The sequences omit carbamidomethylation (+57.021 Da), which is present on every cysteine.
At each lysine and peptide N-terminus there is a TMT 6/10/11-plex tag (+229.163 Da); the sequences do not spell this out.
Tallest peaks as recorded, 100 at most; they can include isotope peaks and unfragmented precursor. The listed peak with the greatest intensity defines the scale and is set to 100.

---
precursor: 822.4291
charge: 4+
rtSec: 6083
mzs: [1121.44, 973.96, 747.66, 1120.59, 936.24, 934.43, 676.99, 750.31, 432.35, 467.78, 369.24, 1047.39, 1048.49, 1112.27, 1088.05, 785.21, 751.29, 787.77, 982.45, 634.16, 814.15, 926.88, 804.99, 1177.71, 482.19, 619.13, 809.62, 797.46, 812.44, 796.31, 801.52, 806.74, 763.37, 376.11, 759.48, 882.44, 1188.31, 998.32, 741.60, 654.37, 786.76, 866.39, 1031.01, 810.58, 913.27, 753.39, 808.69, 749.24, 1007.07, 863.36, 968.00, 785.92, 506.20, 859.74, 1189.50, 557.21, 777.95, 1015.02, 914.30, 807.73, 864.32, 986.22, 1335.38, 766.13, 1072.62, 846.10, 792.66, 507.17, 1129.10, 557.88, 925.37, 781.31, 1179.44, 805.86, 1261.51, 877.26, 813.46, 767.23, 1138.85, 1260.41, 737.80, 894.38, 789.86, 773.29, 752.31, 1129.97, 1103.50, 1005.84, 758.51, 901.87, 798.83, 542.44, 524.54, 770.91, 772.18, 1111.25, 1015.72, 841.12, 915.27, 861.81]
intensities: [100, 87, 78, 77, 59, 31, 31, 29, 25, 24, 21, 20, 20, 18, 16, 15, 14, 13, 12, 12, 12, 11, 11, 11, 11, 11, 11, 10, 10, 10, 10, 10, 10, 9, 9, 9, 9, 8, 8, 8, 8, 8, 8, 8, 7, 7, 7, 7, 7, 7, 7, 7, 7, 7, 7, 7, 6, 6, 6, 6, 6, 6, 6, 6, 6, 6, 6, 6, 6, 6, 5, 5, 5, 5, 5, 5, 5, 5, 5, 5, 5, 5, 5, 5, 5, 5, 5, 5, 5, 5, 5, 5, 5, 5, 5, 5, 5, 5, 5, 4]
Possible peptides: {"YLPFLALPDGAHNYQEDTVFFHLPPR": "firm, 99%"}
Theoretical neutral mass: 3285.6814 Da | Bonds covered: 11 of 25 | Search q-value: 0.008 | Organism: Mus musculus | Observed mass: 3285.687 Da | Order taken from the database: Y1-L2, P3-F4, P8-D9, G10-A11, N13-F21, P24-R26
Fragment matches:
747.66,y19(3+)
1120.59,y19(2+)
934.43,b6
676.99,y17(3+)
750.31,b4
432.35,b5(2+)
467.78,b6(2+)
369.24,y3
1047.39,b7
785.21,y20(3+)
751.29,b4 13C
634.16,y15(3+)
482.19,y4
619.13,y5
763.37,b12(2+)
863.36,b5
506.20,b2

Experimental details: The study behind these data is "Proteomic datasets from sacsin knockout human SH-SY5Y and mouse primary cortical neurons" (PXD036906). Species: Mus musculus. Digestion was done with trypsin. Fragmentation was carried out by CID. Expect fragment mass errors of up to 0.5 m/z.